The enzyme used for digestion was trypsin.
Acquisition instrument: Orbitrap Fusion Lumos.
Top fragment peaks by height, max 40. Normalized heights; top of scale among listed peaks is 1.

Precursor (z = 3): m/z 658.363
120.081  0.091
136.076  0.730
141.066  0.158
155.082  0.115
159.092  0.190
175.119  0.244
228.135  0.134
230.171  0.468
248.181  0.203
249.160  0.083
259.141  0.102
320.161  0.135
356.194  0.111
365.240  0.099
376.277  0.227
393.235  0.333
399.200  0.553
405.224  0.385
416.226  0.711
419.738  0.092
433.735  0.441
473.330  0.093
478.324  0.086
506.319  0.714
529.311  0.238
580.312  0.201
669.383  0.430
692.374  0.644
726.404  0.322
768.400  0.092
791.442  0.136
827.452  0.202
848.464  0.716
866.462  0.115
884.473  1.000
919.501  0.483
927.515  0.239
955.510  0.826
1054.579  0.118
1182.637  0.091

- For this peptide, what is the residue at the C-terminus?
  Arginine, written R.

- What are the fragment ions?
  Y immonium at 136.076; int(PG) at 155.082; y1 at 175.119; int(GAV) at 228.135; whole tag at 230.171; int(GVY) at 320.161; a1 at 365.240; b1 at 393.235; y4-NH3 at 399.200; y4 at 416.226; a2 at 478.324; b2 at 506.319; y5 at 529.311; b3 at 669.383; y6 at 692.374; b4 at 726.404; y7 at 791.442; b5 at 827.452; y8 at 848.464; b6-H2O at 866.462; b6 at 884.473; y9 at 919.501; a7 at 927.515; b7 at 955.510; b8 at 1054.579; b10 at 1182.637

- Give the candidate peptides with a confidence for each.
  [TMT6plex]-YLYGTGAVAGVYLPGSR
Conf.: 99%

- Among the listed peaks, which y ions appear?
  y1, y4, y5, y6, y7, y8 and y9.

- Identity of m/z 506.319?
  m/z 506.319 is identified as b2, representing the first 2 residues (YL), charge 1+.

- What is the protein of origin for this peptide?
  Plectin (Plec, Q9QXS1), residues 3829 to 3845.